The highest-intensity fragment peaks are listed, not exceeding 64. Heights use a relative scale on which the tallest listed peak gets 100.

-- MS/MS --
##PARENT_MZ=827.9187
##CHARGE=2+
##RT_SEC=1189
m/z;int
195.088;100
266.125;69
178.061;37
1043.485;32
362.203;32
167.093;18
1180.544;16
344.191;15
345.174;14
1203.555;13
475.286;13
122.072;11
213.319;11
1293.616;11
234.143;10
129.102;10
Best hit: WRDEAGLSQHLQSK
Confidence in the match: high, 90%
Elemental formula: C71H111N23O23
Monoisotopic mass: 1653.8223 Da
Intensity explained: 37%
Bonds covered: 4 of 13
Neutral mass: 1653.823 Da
Fragment ions: y1-H2O 129.102, y2 234.143, y3-H2O 344.191, y3-NH3 345.174, y3 362.203, y4 475.286, b9 1043.485, b10 1180.544, b11 1293.616

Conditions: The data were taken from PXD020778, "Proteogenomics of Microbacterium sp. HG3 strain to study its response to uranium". Organism(s): Microbacterium sp. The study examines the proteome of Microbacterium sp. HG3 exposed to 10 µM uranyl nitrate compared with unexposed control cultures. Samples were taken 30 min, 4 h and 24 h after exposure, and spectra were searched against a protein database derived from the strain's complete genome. Sample conditions: strain: HG3. Peptides were produced with trypsin as the protease. Acquisition was done on Q Exactive HF.